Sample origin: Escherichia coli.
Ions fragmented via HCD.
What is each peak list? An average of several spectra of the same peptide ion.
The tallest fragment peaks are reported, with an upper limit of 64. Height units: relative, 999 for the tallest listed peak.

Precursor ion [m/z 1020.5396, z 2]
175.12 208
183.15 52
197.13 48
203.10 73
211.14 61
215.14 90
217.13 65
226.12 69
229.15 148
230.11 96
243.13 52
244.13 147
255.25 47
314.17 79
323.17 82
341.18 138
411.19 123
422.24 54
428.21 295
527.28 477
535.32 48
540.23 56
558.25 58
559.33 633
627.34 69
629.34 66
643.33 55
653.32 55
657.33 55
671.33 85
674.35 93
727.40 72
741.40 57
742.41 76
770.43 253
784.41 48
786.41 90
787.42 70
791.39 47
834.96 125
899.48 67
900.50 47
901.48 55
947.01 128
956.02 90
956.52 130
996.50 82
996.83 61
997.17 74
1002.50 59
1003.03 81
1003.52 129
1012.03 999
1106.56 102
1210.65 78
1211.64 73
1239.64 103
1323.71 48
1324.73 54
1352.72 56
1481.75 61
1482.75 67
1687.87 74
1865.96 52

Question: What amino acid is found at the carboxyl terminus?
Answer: Arginine [R].

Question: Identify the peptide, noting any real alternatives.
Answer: EIEEGLINNQILDVRER
Probability: 0.99

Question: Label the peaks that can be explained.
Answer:
175.12  y1
559.33  y4
674.35  y5
770.43  y13++
834.96  y14++
899.48  y15++
956.02  y16++
243.13  b2
558.25  b5
671.33  b6
784.41  b7
1481.75  b13
1865.96  b16
657.33  y5-NH3
1239.64  y10-NH3
1352.72  y11-NH3
947.01  y16-H2O++
540.23  b5-H2O
653.32  b6-H2O
215.14  a2
643.33  a6
1012.03  parent-NH3++
956.52  y16++ 13C
1482.75  b13 13C

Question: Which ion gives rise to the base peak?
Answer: The ion observed at m/z 1012.03 is parent-NH3++. It represents the whole peptide after loss of ammonia.

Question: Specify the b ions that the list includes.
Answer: b2, b5, b6, b7, b13 and b16.

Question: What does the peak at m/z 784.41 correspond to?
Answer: Identity of m/z 784.41: b7 - the first 7 residues (EIEEGLI), charge 1+.